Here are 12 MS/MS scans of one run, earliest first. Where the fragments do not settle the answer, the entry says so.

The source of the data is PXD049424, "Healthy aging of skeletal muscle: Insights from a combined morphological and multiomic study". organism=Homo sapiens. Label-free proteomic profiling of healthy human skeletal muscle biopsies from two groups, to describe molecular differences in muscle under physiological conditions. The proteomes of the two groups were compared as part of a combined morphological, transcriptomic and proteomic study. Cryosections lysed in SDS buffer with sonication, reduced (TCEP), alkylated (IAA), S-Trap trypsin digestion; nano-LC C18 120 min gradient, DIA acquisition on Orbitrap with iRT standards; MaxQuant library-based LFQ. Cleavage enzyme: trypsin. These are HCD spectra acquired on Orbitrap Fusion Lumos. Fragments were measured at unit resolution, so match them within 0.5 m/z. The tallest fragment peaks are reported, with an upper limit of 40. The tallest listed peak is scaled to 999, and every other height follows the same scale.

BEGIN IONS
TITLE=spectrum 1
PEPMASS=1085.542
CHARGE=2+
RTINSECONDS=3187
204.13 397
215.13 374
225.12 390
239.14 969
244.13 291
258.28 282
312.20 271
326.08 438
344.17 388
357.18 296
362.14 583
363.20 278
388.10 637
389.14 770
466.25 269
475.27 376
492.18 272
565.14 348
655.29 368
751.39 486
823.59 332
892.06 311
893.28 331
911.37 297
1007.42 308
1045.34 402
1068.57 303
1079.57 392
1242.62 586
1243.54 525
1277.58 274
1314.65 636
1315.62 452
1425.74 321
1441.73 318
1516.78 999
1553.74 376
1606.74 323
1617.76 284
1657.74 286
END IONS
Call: GIVDQSQ[Deamidated]QAYQEAFEISKK, probability 50%; else GIVDQSQQAYQ[Deamidated]EAFEISKK, probability 15%; else GIVDQSQQ[Deamidated]AYQEAFEISKK, probability 10%
Positional isomers that this scan does not fully resolve.
Precursor neutral mass: 2169.069 Da
Ions assigned, assuming the first: {"362.14": "y3", "475.27": "y4", "751.39": "y6", "1079.57": "y9", "1242.62": "y10", "1441.73": "y12", "1657.74": "y14", "893.28": "y15^2+", "258.28": "y2-NH3", "344.17": "y3-H2O", "911.37": "b9-NH3", "357.18": "a4", "1243.54": "y10 iso1"}

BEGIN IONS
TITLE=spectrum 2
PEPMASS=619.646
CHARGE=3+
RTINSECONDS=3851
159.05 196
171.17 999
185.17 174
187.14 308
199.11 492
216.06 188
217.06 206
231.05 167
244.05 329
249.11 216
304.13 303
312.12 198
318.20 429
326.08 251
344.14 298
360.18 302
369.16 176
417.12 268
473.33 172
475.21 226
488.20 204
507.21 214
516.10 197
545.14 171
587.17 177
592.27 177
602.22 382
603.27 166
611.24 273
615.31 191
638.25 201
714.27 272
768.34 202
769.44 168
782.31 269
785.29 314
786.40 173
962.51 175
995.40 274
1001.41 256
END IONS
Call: VVIGMDVAASEFYR[Deamidated]NGK, probability 95%
Mods: citrullination on R14 | Precursor neutral mass: 1855.916 Da
Ions assigned: {"318.20": "y3", "475.21": "y4", "638.25": "y5", "785.29": "y6", "1001.41": "y8", "516.10": "y14^3+", "199.11": "b2", "312.12": "b3", "369.16": "b4", "185.17": "b4^2+", "615.31": "b6", "714.27": "b7", "768.34": "y6-NH3", "171.17": "a2", "786.40": "y6 iso1"}

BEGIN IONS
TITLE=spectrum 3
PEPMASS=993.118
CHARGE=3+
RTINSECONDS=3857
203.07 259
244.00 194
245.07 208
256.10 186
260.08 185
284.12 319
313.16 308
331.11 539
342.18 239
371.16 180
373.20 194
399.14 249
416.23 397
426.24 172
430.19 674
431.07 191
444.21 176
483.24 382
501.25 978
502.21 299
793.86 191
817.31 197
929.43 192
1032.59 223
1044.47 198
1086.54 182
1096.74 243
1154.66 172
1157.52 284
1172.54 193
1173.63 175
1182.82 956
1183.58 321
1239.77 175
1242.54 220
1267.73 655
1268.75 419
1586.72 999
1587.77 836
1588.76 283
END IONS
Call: SDAGLGLGDETDEMPSTEKDLAEDAPWK, probability 90%
Mods: none | Precursor neutral mass: 2976.332 Da
Ions assigned: {"430.19": "y3", "373.20": "y6^2+", "929.43": "y8", "1044.47": "y9", "1172.54": "y10", "1586.72": "y14", "793.86": "y14^2+", "1096.74": "y19^2+", "1182.82": "y21^2+", "1267.73": "y23^2+", "203.07": "b2", "331.11": "b4", "444.21": "b5", "256.10": "b3-H2O", "313.16": "b4-H2O", "426.24": "b5-H2O", "1242.54": "b13-H2O", "416.23": "a5", "483.24": "y4-H2O or b6-H2O", "501.25": "y4 or b6", "431.07": "y3 iso1", "1173.63": "y10 iso1", "1587.77": "y14 iso1"}

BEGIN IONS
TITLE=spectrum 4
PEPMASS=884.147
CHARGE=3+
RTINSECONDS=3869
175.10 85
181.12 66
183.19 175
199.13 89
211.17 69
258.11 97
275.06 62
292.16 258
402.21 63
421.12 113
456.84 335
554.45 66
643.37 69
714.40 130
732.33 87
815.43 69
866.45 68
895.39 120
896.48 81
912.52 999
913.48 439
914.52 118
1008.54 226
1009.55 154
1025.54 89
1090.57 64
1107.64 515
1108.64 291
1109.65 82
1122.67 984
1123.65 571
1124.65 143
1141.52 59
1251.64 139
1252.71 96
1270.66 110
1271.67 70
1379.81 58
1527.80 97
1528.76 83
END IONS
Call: KLAQQYYLVYQEPIPTAQLVQR isolated at M+1, probability 40%; else KLAQ[Deamidated]QYYLVYQEPIPTAQLVQR, probability 15%; else KLAQQ[Deamidated]YYLVYQEPIPTAQLVQR, probability 15%; else KLAQQYYLVYQ[Deamidated]EPIPTAQLVQR, probability 15%
Precursor neutral mass: 2649.419 Da (M+1 peak)
Ions assigned, assuming the first: {"175.10": "y1", "402.21": "y3", "258.11": "y4^2+", "643.37": "y5", "714.40": "y6", "815.43": "y7", "912.52": "y8", "456.84": "y8^2+", "1025.54": "y9", "1122.67": "y10", "1251.64": "y11", "1379.81": "y12", "732.33": "b6", "895.39": "b7", "1008.54": "b8", "1107.64": "b9", "554.45": "b9^2+", "1270.66": "b10", "1527.80": "b12", "1090.57": "b9-NH3", "896.48": "b7 iso1", "913.48": "y8 iso1", "1009.55": "b8 iso1", "1108.64": "b9 iso1", "1123.65": "y10 iso1", "1252.71": "y11 iso1", "1271.67": "b10 iso1", "1528.76": "b12 iso1"}

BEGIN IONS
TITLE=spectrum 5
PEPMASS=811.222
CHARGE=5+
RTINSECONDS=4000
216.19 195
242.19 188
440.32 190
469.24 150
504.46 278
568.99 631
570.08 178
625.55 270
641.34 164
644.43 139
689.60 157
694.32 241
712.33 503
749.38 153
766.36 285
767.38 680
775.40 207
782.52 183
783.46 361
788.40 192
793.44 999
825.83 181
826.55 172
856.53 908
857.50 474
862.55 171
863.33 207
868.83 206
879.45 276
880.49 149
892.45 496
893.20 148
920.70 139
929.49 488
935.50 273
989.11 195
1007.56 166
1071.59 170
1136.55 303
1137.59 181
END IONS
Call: KLHEEEIQELQAQIQEQ[Deamidated]HVQIDVDVSKPDLTAALR, probability 20%; else KLHEEEIQELQAQIQ[Deamidated]EQHVQIDVDVSKPDLTAALR, probability 20%; else KLHEEEIQELQAQIQEQHVQIDVDVSKPDLTAALR isolated at M+1, probability 15%; else KLHEEEIQELQAQ[Deamidated]IQEQHVQIDVDVSKPDLTAALR, probability 15%
Precursor neutral mass: 4051.074 Da
Ions assigned, assuming the first: {"644.43": "y6", "856.53": "y8", "1071.59": "y10", "920.70": "y17^2+", "989.11": "y18^2+", "868.83": "y23^3+", "892.45": "y24^3+", "935.50": "y25^3+", "242.19": "b2", "766.36": "b6", "879.45": "b7", "440.32": "b7^2+", "1007.56": "b8", "504.46": "b8^2+", "1136.55": "b9", "568.99": "b9^2+", "625.55": "b10^2+", "689.60": "b11^2+", "749.38": "b6-NH3", "857.50": "y8 iso1", "880.49": "b7 iso1", "1137.59": "b9 iso1"}

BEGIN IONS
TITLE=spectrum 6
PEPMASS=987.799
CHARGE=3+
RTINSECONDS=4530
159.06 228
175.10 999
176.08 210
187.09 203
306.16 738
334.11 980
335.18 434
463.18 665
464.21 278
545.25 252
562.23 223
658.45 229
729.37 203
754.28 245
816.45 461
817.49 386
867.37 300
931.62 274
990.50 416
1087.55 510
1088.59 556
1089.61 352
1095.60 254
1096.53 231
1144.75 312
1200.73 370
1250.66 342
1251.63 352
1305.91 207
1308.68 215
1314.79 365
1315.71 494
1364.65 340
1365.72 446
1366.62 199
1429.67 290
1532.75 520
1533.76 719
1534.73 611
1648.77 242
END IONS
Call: unassigned
Precursor neutral mass: 2960.375 Da

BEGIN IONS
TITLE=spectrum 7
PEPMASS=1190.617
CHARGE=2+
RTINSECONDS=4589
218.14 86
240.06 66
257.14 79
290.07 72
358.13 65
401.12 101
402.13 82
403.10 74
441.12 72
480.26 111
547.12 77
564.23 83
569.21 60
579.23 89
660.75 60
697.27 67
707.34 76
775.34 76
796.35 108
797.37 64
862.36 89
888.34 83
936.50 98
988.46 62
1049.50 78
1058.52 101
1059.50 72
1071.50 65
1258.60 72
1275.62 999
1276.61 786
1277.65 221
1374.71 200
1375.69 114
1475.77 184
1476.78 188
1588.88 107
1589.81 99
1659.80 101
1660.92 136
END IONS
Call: GSQQYR[Deamidated]ALTVPELTQQVFDAK, probability 99%
Mods: citrullination on R6 | Precursor neutral mass: 2379.219 Da
Ions assigned: {"218.14": "y2", "480.26": "y4", "579.23": "y5", "707.34": "y6", "936.50": "y8", "1049.50": "y9", "1275.62": "y11", "1374.71": "y12", "1475.77": "y13", "1588.88": "y14", "1659.80": "y15", "401.12": "b4", "564.23": "b5", "1258.60": "y11-NH3", "547.12": "b5-NH3", "775.34": "b7-NH3", "888.34": "b8-NH3", "988.46": "b9-H2O", "1276.61": "y11 iso1", "1375.69": "y12 iso1", "1476.78": "y13 iso1", "1589.81": "y14 iso1"}

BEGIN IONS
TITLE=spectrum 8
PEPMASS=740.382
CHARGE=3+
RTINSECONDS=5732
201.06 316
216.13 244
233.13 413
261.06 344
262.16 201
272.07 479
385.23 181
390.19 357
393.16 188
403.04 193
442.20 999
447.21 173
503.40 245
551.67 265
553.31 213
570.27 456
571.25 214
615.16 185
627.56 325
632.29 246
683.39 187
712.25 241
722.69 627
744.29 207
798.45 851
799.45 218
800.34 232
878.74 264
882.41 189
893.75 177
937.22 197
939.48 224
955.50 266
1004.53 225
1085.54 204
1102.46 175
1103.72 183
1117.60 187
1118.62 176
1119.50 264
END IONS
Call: LFELEEQDLFR[Deamidated]DIQGLPR, probability 99%
Mods: citrullination on R11 | Precursor neutral mass: 2218.124 Da
Ions assigned: {"272.07": "y2", "385.23": "y3", "442.20": "y4", "570.27": "y5", "683.39": "y6", "798.45": "y7", "955.50": "y8", "1102.46": "y9", "551.67": "y9^2+", "261.06": "b2", "390.19": "b3", "503.40": "b4", "632.29": "b5", "1004.53": "b8", "1117.60": "b9", "553.31": "y5-NH3", "1085.54": "y9-NH3", "233.13": "a2", "571.25": "y5 iso1", "799.45": "y7 iso1"}

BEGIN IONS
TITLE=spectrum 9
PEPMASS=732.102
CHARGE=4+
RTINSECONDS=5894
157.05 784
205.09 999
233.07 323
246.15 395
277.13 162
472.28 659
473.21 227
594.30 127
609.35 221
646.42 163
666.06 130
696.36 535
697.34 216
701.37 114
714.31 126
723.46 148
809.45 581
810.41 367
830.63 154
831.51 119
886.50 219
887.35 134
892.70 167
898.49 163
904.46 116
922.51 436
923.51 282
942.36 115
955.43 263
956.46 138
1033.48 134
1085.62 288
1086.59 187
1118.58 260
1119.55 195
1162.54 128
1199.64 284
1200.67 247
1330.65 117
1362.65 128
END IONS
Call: TMETLHLEYFEEAMNYLLSHPEVK isolated at M+1, probability 85%
Mods: none | Precursor neutral mass: 2924.379 Da (M+1 peak)
Ions assigned: {"246.15": "y2", "472.28": "y4", "609.35": "y5", "696.36": "y6", "809.45": "y7", "922.51": "y8", "1085.62": "y9", "1199.64": "y10", "1330.65": "y11", "666.06": "y11^2+", "701.37": "y12^2+", "830.63": "y14^2+", "898.49": "y22^3+", "233.07": "b2", "955.43": "b8", "1118.58": "b9", "205.09": "a2", "473.21": "y4 iso1", "697.34": "y6 iso1", "810.41": "y7 iso1", "923.51": "y8 iso1", "956.46": "b8 iso1", "1086.59": "y9 iso1", "1119.55": "b9 iso1", "1200.67": "y10 iso1"}

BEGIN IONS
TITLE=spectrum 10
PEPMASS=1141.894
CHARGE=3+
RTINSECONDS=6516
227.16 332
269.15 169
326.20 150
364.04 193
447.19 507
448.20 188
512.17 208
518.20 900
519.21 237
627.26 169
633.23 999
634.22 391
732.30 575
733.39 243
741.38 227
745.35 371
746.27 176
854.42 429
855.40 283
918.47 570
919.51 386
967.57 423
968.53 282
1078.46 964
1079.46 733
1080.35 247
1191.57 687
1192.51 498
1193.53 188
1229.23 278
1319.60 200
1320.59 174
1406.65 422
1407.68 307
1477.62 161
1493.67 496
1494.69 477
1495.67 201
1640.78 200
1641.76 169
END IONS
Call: ILVQDDLGLPNGLTFDAFSSQLC[Carbamidomethyl]WVDAGTNR isolated at M+1, probability 45%; else ILVQDDLGLPN[Deamidated]GLTFDAFSSQLC[Carbamidomethyl]WVDAGTNR, probability 35%; else ILVQDDLGLPNGLTFDAFSSQ[Deamidated]LC[Carbamidomethyl]WVDAGTNR, probability 5%
Precursor neutral mass: 3422.660 Da (M+1 peak)
Ions assigned, assuming the first: {"447.19": "y4", "518.20": "y5", "633.23": "y6", "732.30": "y7", "918.47": "y8", "1078.46": "y9", "1191.57": "y10", "1319.60": "y11", "1406.65": "y12", "1493.67": "y13", "1640.78": "y14", "227.16": "b2", "326.20": "b3", "854.42": "b8", "967.57": "b9", "448.20": "y4 iso1", "519.21": "y5 iso1", "634.22": "y6 iso1", "733.39": "y7 iso1", "855.40": "b8 iso1", "919.51": "y8 iso1", "968.53": "b9 iso1", "1079.46": "y9 iso1", "1192.51": "y10 iso1", "1320.59": "y11 iso1", "1407.68": "y12 iso1", "1494.69": "y13 iso1", "1641.76": "y14 iso1"}

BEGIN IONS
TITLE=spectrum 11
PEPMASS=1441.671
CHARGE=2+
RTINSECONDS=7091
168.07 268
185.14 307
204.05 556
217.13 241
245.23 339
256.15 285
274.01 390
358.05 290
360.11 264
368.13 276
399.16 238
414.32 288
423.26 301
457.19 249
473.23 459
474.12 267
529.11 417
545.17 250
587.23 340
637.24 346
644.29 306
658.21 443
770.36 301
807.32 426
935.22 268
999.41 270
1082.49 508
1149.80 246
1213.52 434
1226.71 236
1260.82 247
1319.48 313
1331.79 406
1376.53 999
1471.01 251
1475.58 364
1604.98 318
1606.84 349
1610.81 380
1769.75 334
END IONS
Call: AINDPFIDLNYMVYMFQYDSTHGK, probability 90%
Mods: none | Precursor neutral mass: 2881.327 Da
Ions assigned: {"204.05": "y2", "529.11": "y5", "644.29": "y6", "807.32": "y7", "935.22": "y8", "1082.49": "y9", "1213.52": "y10", "1376.53": "y11", "1475.58": "y12", "1606.84": "y13", "1769.75": "y14", "185.14": "b2", "414.32": "b4", "658.21": "b6", "999.41": "b9", "168.07": "b2-NH3"}

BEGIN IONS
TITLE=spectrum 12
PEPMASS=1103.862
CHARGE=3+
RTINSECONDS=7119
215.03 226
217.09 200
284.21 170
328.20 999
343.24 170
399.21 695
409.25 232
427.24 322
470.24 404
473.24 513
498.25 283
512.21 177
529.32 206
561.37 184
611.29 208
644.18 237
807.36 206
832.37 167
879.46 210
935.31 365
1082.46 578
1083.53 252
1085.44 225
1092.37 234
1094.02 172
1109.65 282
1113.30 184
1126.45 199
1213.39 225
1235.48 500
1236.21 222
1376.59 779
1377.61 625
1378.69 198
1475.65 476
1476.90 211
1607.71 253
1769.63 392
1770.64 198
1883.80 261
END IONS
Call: VDIVAINDPFIDLNYMVYMFQYDSTHGK isolated at M+1, probability 85%
Mods: none | Precursor neutral mass: 3308.564 Da (M+1 peak)
Ions assigned: {"529.32": "y5", "644.18": "y6", "807.36": "y7", "935.31": "y8", "1082.46": "y9", "1213.39": "y10", "1376.59": "y11", "1475.65": "y12", "1769.63": "y14", "1883.80": "y15", "1113.30": "y18^2+", "1235.48": "y20^2+", "215.03": "b2", "328.20": "b3", "427.24": "b4", "498.25": "b5", "611.29": "b6", "512.21": "y5-NH3", "409.25": "b4-H2O", "399.21": "a4", "470.24": "a5", "1083.53": "y9 iso1", "1377.61": "y11 iso1", "1770.64": "y14 iso1"}